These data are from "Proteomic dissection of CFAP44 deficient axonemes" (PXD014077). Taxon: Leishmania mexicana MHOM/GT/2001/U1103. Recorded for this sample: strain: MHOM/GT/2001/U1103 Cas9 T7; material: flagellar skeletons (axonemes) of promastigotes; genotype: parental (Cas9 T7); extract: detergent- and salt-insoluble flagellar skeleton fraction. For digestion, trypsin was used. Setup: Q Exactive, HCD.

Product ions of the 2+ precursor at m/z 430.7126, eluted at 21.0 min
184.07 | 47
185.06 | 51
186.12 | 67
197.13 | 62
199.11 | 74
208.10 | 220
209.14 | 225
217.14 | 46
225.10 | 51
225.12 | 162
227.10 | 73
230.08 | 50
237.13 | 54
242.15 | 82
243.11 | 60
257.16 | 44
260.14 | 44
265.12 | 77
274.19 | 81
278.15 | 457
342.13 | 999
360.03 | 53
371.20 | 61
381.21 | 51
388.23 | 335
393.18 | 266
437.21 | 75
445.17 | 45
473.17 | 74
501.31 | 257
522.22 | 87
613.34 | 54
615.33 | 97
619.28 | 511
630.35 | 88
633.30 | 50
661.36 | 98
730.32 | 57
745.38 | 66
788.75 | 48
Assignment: LQPEDMK
Certainty: 99%
Mods: none | Precursor error: -0.4 ppm | Share of listed intensity explained: 50% | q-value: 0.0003 | Protein's organism: Leishmania mexicana | Residues the ladder does not order: L1-Q2, M6-K7
Ion assignments:
184.07 | 47 [n/a]
185.06 | 51 [n/a]
186.12 | 67 [n/a]
197.13 | 62 [n/a]
199.11 | 74 [n/a]
208.10 | 220 [n/a]
209.14 | 225 [n/a]
217.14 | 46 [n/a]
225.10 | 51 [n/a]
225.12 | 162 [b(2)-NH3]
227.10 | 73 [n/a]
230.08 | 50 [n/a]
237.13 | 54 [n/a]
242.15 | 82 [b(2)]
243.11 | 60 [n/a]
257.16 | 44 [n/a]
260.14 | 44 [y(2)-H2O]
265.12 | 77 [n/a]
274.19 | 81 [n/a]
278.15 | 457 [y(2)]
342.13 | 999 [internal PED]
360.03 | 53 [n/a]
371.20 | 61 [n/a]
381.21 | 51 [n/a]
388.23 | 335 [n/a]
393.18 | 266 [y(3)]
437.21 | 75 [n/a]
445.17 | 45 [n/a]
473.17 | 74 [internal PEDM]
501.31 | 257 [n/a]
522.22 | 87 [y(4)]
613.34 | 54 [n/a]
615.33 | 97 [n/a]
619.28 | 511 [y(5)]
630.35 | 88 [n/a]
633.30 | 50 [n/a]
661.36 | 98 [n/a]
730.32 | 57 [n/a]
745.38 | 66 [n/a]
788.75 | 48 [n/a]